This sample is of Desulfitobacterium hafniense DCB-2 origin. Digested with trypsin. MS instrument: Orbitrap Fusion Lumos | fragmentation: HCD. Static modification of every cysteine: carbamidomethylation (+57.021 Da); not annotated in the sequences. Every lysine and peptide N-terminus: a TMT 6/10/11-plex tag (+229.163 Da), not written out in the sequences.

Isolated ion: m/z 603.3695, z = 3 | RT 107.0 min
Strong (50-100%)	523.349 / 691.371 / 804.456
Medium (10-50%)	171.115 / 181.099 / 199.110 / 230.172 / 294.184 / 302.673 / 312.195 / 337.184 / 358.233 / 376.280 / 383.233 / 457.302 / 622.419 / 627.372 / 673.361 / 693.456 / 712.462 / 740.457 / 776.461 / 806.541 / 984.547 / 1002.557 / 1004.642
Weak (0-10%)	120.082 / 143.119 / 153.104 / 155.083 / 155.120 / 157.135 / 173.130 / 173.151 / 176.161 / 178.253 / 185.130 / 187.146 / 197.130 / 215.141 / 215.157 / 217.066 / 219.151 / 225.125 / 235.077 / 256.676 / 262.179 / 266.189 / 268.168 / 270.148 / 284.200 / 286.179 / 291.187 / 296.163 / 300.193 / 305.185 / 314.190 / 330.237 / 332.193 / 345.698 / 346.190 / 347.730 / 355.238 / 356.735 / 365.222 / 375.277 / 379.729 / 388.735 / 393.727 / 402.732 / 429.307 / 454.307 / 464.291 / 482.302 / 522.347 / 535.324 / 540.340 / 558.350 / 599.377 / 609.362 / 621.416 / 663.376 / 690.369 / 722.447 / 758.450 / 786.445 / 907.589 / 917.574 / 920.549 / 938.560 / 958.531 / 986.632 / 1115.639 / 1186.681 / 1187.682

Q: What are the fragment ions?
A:
* 120.082 = imm. F
* 143.119 = int AV-CO
* 157.135 = int LA-CO
* 171.115 = int AV
* 181.099 = int PT-H2O
* 185.130 = int LA
* 187.146 = int TL-CO
* 197.130 = int TL-H2O
* 199.110 = int PT
* 215.141 = int TL
* 217.066 = int M(ox)S-H2O
* 230.172 = tag ion
* 235.077 = int M(ox)S
* 262.179 = y2²⁺
* 268.168 = int TLA-H2O
* 284.200 = int LAV
* 286.179 = int TLA
* 294.184 = int IPT-H2O
* 312.195 = int IPT
* 330.237 = a1
* 358.233 = b1
* 376.280 = y1
* 383.233 = int PTLA
* 429.307 = a2
* 457.302 = b2
* 482.302 = int PTLAV
* 523.349 = y2
* 540.340 = b3-CH4SO
* 622.419 = y3
* 627.372 = b4-CH4SO
* 663.376 = a4
* 673.361 = b4-H2O
* 691.371 = b4
* 693.456 = y4
* 740.457 = b5-CH4SO
* 776.461 = a5
* 786.445 = b5-H2O
* 804.456 = b5
* 806.541 = y5
* 907.589 = y6
* 938.560 = b7-CH4SO
* 984.547 = b7-H2O
* 986.632 = y7-H2O
* 1002.557 = b7
* 1004.642 = y7
* 1115.639 = b8
* 1186.681 = b9
* 1187.682 = b9 M+1

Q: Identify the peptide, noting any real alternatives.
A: QVM(ox)SIPTLAVFK
Conf.: very strong, 99%

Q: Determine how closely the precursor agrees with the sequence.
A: Theoretical m/z 603.3634; mass error +10.1 ppm.

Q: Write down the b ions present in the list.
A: b1, b2, b4, b5, b7, b8 and b9.

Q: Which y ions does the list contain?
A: y1, y2, y3, y4, y5, y6 and y7.

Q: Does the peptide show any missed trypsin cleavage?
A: No missed cleavages.